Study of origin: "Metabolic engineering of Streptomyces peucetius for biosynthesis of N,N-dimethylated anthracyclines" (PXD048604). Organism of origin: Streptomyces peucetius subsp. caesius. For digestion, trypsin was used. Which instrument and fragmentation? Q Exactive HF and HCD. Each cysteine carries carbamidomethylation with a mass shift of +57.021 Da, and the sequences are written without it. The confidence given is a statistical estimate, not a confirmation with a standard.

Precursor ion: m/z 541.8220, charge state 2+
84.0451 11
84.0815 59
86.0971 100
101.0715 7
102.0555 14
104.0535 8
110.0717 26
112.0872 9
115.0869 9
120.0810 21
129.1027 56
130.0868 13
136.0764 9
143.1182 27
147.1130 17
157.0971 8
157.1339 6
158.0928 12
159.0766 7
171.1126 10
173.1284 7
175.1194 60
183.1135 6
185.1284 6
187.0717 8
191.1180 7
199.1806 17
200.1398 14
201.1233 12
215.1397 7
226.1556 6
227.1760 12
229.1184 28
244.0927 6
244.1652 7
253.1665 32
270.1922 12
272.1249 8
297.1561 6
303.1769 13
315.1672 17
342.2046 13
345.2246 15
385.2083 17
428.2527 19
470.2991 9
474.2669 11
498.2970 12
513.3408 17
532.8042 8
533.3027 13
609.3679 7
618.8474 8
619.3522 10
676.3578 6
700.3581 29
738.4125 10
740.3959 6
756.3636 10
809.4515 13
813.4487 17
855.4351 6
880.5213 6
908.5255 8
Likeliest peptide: LRLPEEAVR
Match confidence: secure, 99%
Mods: none
Formula: C47H83N15O14
Error: +4.7 ppm
Bond coverage: 6 of 8
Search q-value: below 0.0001
Protein: Redoxin domain-containing protein (OGH68_19025, A0ABY6I928)
Position in protein: 452-460
Residues whose order the peaks leave open: L1-R2, P4-E5
Identified fragments: y1 175.1194, y3 345.2246, y4 474.2669, y6 700.3581, y7 813.4487, b2 270.1922, b5 609.3679, b6 738.4125, b7 809.4515, b8 908.5255, y1-NH3 158.0928, b2-NH3 253.1665, a8 880.5213, parent-H2O++ 532.8042, parent-NH3++ 533.3027, imm(E-H2O) 84.0451, imm(L/I) 86.0971, imm(E) 102.0555, imm(R-NH3) 112.0872